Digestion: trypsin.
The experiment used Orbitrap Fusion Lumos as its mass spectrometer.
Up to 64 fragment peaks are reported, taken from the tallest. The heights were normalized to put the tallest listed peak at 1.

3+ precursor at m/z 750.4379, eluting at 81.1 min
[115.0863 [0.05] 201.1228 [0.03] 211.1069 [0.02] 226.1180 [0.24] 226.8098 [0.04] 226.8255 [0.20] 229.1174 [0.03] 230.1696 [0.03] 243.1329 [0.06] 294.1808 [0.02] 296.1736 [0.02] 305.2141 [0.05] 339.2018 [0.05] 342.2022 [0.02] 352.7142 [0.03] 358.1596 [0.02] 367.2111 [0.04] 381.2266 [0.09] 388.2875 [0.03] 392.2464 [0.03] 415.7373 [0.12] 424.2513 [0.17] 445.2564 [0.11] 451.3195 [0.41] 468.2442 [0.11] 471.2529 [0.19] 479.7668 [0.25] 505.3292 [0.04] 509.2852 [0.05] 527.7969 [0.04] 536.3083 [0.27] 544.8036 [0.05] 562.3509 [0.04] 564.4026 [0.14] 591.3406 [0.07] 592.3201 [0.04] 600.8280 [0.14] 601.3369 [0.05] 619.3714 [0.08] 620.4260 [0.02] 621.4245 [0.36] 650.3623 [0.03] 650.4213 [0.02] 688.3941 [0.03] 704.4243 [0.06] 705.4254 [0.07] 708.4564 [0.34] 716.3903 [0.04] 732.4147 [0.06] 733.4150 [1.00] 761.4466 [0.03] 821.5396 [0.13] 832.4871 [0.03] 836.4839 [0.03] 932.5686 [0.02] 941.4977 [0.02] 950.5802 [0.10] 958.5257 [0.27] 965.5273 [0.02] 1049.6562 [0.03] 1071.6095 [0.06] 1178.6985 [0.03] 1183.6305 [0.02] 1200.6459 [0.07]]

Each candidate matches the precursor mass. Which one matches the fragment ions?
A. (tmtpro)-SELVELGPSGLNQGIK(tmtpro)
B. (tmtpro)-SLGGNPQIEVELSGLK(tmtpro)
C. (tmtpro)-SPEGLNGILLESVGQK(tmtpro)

Result: B, (tmtpro)-SLGGNPQIEVELSGLK(tmtpro). Count of matched b and y ions: 4 for A, 16 for B and 2 for C.

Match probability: 99%
Explained peaks: 451.3195: y1, 564.4026: y2, 621.4245: y3, 708.4564: y4, 821.5396: y5, 950.5802: y6, 1049.6562: y7, 1178.6985: y8, 392.2464: b1, 505.3292: b2, 562.3509: b3, 619.3714: b4, 733.4150: b5, 958.5257: b7, 1071.6095: b8, 1200.6459: b9, 932.5686: y6-18, 716.3903: b5-17, 941.4977: b7-17, 1183.6305: b9-17, 201.1228: internal LS, 211.1069: internal EV-18, 226.1180: internal PQ, 229.1174: internal EV, 243.1329: internal IE, 339.2018: internal PQI, 342.2022: internal IEV, 358.1596: internal EVE, 468.2442: internal PQIE, 305.2141: intact tag